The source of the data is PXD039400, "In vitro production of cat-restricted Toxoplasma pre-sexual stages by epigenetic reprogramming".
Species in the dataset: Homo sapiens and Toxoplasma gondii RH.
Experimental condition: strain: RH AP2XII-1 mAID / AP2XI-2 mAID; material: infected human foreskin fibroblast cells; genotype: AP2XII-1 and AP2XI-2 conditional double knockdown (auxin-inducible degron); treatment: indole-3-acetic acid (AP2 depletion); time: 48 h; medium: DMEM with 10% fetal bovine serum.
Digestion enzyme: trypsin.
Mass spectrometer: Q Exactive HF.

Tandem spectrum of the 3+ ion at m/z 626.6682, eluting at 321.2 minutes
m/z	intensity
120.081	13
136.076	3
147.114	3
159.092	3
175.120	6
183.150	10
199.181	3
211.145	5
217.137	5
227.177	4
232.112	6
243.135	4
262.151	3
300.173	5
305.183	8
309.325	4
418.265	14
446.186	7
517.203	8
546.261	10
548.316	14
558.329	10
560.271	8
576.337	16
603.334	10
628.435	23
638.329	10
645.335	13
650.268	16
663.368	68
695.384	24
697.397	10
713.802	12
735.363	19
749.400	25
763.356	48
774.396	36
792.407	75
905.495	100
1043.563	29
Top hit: C[+57.0215]VWFGLPLLESGTLGTK 0.99
Mass error: +3.8 ppm
Explained intensity: 68%
Bonds covered: 10 of 16
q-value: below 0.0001
Neutral mass: 1876.983 Da
Order taken from the database: C1-W3, F4-G5, P7-L8, G12-T13, G15-T16
Fragment assignments:
ion	m/z
immonium F	120.08
y1	147.11
immonium W	159.09
internal-LP-CO	183.15
internal-LL-CO	199.18
internal-LP	211.15
internal-LL	227.18
a2	232.11
internal-LE	243.14
y3	305.18
y4	418.27
b3	446.19
y11++	558.33
y6	576.34
b5	650.27
y7	663.37
a6	735.36
b6	763.36
y8-H2O	774.40
y8	792.41
y9	905.50